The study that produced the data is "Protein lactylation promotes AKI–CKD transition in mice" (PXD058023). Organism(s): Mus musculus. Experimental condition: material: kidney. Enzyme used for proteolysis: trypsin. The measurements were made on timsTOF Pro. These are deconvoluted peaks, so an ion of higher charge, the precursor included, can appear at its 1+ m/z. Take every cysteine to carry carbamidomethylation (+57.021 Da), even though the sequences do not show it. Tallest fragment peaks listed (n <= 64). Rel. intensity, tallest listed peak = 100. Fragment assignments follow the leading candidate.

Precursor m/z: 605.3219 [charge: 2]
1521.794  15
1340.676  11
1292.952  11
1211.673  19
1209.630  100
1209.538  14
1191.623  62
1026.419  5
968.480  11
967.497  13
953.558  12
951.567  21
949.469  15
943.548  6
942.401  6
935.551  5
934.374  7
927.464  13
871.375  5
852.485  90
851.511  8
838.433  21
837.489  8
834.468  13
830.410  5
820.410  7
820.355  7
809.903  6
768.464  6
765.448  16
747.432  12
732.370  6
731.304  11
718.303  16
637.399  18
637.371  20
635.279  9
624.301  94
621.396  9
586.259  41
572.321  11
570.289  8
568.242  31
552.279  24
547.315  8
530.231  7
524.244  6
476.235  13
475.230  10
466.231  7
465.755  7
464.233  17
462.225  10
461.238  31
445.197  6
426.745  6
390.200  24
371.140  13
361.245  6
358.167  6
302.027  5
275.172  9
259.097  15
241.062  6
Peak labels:
| m/z | ion |
|---|---|
| 361.245 | y(2) |
| 637.399 | y(4) |
| 765.448 | y(5) |
| 852.485 | y(6) |
| 426.745 | y(6)^2 |
| 951.567 | y(7) |
| 259.097 | b(2) |
| 358.167 | b(3) |
| 445.197 | b(4) |
| 834.468 | y(6)-18 |
| 718.303 | b(6)-18 |
Top hit: EEVSQYLK(+86.04)K
Assignment confidence: high
Also possible: EEVSQYLKK(+86.04) - very low
These differ only in where the modification sits.
Chemical formula: C54H88N12O19 | Calculated monoisotopic mass: 1208.6289 Da | Share of listed intensity explained: 20% | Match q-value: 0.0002 | Precursor neutral mass: 1208.629 Da | Residues the ladder does not order: Y6-L7, K8-K9